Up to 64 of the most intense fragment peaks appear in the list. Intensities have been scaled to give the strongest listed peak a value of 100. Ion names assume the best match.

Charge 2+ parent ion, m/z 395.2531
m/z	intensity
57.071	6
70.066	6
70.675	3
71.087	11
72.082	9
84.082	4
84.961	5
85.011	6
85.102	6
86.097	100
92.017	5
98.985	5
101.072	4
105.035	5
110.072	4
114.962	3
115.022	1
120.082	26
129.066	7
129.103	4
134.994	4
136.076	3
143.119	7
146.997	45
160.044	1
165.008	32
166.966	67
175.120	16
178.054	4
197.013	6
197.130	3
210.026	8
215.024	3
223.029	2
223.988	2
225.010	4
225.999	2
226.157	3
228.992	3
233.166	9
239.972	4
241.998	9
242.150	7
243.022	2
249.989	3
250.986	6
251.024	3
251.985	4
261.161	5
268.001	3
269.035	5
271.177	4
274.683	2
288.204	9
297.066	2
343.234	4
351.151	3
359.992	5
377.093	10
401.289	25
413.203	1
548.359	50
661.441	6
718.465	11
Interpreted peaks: 86.097 -> imm(L/I), 101.072 -> a2, 120.082 -> imm(F), 129.066 -> b2, 175.120 -> y1, 233.166 -> int(LF-CO), 242.150 -> b3, 261.161 -> int(LF), 271.177 -> y2-NH3, 274.683 -> y4^2, 288.204 -> y2, 401.289 -> y3, 548.359 -> y4, 661.441 -> y5, 718.465 -> y6
Call: AGLFIIR (almost certain, 99%)
Elemental formula: C38H64N10O8; Calculated mass: 788.4909 Da; Explained intensity: 45%; Cleavages seen: 6 of 6; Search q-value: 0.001; Measured neutral mass: 788.492 Da; Residues whose order the peaks leave open: none

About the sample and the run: Digestion: trypsin. Spectra from Q Exactive.